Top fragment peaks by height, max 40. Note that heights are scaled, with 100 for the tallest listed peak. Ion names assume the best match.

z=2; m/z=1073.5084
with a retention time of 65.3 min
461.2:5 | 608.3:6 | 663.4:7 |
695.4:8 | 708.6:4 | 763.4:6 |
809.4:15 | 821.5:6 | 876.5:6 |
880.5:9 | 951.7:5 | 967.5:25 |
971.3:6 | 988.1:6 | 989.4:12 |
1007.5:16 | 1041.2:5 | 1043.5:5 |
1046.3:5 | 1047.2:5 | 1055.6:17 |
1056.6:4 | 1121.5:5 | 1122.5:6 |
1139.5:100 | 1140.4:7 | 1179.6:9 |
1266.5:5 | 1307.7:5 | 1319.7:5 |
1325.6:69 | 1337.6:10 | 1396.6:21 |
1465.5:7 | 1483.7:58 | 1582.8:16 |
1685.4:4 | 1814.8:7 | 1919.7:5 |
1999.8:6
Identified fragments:
| m/z | ion |
|---|---|
| 1139.5 | y11 |
| 1325.6 | y12 |
| 1483.7 | y14 |
| 967.5 | y9 |
| 1396.6 | y13 |
| 1582.8 | y15 |
| 1007.5 | b9 |
| 809.4 | y7 |
| 989.4 | b9-H2O |
| 1337.6 | b13 |
| 880.5 | y8 |
| 1179.6 | b11 |
| 695.4 | y6 |
| 663.4 | b6 |
| 1465.5 | y14-H2O |
| 1140.4 | y11 isotope |
| 821.5 | b8 |
| 1122.5 | y11-NH3 |
| 608.3 | y5 |
| 1999.8 | b19 |
| 1266.5 | b12 |
| 1121.5 | y11-H2O |
| 1307.7 | y12-H2O |
| 1919.7 | y18 |
| 1319.7 | b13-H2O |
| 461.2 | y4 |
Suggested sequence: LISSYVSAWGDSANSFENAK (near certain)
Modifications: none
Elemental formula: C95H140N24O33
Calculated mass: 2145.0015 Da
Precursor error: +0.4 ppm
Cleavages seen: 13 of 19
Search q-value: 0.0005
Residues the ladder does not order: S3-Y5, G10-D11, E17-A19

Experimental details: The protein sample was treated with trypsin for digestion. Which instrument and fragmentation? LTQ Orbitrap Velos and CID. Low-resolution MS/MS; allow 0.5 m/z on fragment masses.